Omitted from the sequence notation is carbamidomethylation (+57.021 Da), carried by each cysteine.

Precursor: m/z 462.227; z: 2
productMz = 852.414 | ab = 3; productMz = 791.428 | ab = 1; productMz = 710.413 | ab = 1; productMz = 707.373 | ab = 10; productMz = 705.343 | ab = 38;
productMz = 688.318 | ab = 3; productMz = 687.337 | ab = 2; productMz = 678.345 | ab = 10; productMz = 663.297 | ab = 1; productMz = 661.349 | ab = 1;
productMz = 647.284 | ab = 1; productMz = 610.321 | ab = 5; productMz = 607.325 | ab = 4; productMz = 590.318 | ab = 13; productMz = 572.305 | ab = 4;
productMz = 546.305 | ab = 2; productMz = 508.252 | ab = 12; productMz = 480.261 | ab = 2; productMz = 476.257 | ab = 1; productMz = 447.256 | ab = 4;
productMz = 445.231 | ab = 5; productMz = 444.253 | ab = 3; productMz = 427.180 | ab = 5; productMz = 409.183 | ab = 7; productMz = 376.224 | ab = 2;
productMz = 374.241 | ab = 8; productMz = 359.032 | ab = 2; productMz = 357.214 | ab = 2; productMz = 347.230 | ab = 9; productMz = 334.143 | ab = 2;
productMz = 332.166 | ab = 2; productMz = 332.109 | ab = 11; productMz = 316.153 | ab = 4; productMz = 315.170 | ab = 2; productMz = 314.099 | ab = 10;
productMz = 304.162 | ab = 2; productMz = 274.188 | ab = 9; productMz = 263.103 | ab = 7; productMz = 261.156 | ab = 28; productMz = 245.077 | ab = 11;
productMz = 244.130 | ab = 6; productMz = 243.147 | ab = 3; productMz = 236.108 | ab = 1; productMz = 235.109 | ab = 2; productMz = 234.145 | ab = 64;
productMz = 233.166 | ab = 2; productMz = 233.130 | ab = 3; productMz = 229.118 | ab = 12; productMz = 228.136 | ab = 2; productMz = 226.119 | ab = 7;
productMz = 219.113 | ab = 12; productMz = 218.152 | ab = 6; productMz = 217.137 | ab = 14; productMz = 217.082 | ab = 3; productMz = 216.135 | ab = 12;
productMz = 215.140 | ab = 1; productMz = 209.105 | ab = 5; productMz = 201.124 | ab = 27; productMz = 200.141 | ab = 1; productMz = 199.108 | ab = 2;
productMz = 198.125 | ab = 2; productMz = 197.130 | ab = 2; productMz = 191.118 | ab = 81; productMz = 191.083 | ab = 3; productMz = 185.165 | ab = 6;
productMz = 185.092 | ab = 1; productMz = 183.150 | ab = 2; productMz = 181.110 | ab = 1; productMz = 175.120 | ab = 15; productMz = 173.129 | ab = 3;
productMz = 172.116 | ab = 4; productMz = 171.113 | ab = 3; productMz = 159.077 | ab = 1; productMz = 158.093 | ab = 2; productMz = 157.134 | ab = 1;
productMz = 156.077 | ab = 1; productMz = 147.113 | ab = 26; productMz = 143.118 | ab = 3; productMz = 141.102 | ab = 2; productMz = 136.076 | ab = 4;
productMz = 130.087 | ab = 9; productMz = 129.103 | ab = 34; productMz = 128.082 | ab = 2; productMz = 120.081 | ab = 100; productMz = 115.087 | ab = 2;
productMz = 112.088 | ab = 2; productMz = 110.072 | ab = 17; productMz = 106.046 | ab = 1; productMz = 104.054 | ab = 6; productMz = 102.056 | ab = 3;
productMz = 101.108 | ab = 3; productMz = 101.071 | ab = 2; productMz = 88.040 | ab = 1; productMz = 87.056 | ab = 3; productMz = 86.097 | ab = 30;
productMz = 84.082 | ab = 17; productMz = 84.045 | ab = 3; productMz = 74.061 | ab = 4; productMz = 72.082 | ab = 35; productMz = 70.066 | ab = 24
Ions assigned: 147.113 [y1] | 261.156 [y2] | 374.241 [y3] | 590.318 [y5] | 705.343 [y6] | 852.414 [y7] | 219.113 [b2] | 334.143 [b3] | 663.297 [b6] | 129.103 [y1-18] | 130.087 [y1-17] | 243.147 [y2-18] | 244.130 [y2-17] | 357.214 [y3-17] | 572.305 [y5-18] | 687.337 [y6-18] | 688.318 [y6-17] | 191.118 [a2] | 173.129 [internal SL-28] | 200.141 [internal LN-28] | 201.124 [internal SL] | 217.082 [internal ES] | 228.136 [internal LN] | 235.109 [internal FD-28] | 245.077 [internal DE] | 263.103 [internal FD] | 314.099 [internal DES-18] | 315.170 [internal SLN] | 332.109 [internal DES] | 84.045 [immonium E-18] | 84.082 [immonium K-17] | 86.097 [immonium L/I] | 87.056 [immonium N] | 88.040 [immonium D] | 101.108 [immonium K] | 102.056 [immonium E] | 120.081 [immonium F]
Sequence: AFDESLNK
Conf.: almost certain, 99%
Modifications: none
Matched intensity: 58%
Bond coverage: 6 of 7
Source protein: Oxidoreductase (SRIMR7_06820, A0ABY3YW23)
Location: 100-107
Protein's organism: Streptomyces rimosus
Neutral mass: 922.439 Da
Order taken from the database: E4-S5

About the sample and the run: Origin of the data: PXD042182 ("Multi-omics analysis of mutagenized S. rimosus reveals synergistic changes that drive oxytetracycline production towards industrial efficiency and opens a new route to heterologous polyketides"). Source organism: Streptomyces rimosus subsp. rimosus. The sample: material: cells. Protease used: trypsin. The data come from Q Exactive HF. Fragment m/z values are singly charged equivalents where a charge could be assigned, and as recorded otherwise.